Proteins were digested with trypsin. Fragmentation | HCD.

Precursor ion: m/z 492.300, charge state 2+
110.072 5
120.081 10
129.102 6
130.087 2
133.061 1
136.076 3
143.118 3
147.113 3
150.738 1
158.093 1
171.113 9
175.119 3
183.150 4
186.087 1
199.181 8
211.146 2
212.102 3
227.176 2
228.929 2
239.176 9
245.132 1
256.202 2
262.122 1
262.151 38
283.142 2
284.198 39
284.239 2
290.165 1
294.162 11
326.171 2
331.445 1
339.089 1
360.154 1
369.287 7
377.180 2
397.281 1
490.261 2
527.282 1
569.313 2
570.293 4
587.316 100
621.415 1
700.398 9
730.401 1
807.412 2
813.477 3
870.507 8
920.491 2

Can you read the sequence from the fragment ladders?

Precursor: m/z 492.300; charge: 2+; neutral mass: 982.585 Da.

The y ions, taken from the C-terminus, build up from water plus a proton (19.018):
y1 175.119: +156.101 = R
y2 262.151: +87.032 = S
y3 377.180: +115.029 = D
y4 490.261: +113.081 = L/I
y5 587.316: +97.055 = P
y6 700.398: +113.082 = L/I
y7 813.477: +113.079 = L/I
y8 870.507: +57.030 = G
Delta (MH+ - last y): 113.09 = L/I

Take a proton (1.007) as the start and read the b series from the N-terminus:
b2 171.113: +170.106 = possibly A + V, or G + L/I (order not shown)
b3 284.198: +113.085 = L/I
b4 397.281: +113.083 = L/I

Record: peptide LGLIPIDSR, matched; mass 982.581 Da, calculated. Note that the steps do not separate L from I.

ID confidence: 99%
Peak assignments: 587.316 [y5]; 284.198 [b3]; 262.151 [y2]; 294.162 [y5(2+)]; 171.113 [b2]; 700.398 [y6]; 199.181 [LI-28 internal]; 870.507 [y8]; 369.287 [a4]; 183.150 [IP-28 internal]; 570.293 [y5-17]; 143.118 [a2]; 813.477 [y7]; 175.119 [y1]; 377.180 [y3]; 211.146 [IP internal]; 326.171 [PID internal]; 490.261 [y4]; 227.176 [LI internal]; 256.202 [a3]; 397.281 [b4]; 360.154 [y3-17]; 158.093 [y1-17]